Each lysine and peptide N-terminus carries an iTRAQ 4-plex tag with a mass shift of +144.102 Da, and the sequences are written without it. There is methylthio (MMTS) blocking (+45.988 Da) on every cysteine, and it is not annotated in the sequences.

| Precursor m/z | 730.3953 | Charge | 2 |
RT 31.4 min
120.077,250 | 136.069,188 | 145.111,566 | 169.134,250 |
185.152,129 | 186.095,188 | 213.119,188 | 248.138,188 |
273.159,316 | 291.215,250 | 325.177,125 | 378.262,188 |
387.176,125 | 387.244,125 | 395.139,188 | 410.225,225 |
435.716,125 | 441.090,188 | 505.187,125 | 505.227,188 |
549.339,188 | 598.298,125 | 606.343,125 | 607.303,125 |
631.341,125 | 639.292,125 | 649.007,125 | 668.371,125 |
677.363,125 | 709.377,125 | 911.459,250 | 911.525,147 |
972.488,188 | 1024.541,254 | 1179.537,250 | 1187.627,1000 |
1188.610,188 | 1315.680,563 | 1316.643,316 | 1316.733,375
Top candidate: QYLGQQFYLR
Confidence: probable, 90%
Other contenders: -
Modifications: only the fixed ones
Formula: C66[13C]3H102N17[15N]O17
Calculated monoisotopic mass: 1458.7741 Da
Mass error: +1.3 ppm
Bonds covered: 4 of 9
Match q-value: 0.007
Stretches of unproven order: Q5-R10
Peaks accounted for: {"606.343": "b4", "709.377": "y5-NH3", "911.459": "y7", "1024.541": "y8", "1187.627": "y9"}

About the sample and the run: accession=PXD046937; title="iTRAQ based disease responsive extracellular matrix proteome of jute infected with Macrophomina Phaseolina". Taxonomy: Corchorus olitorius. The sample: run type: fraction series; material: seedling extracellular matrix; extract: CaCl2-extracted cell wall proteins; itraq mix: uninfected control (114), Macrophomina phaseolina infected 24 h (115), 48 h (116), 96 h (117); fraction: SCX fraction 2. Proteins were cut into peptides with trypsin. Run on TripleTOF 6600.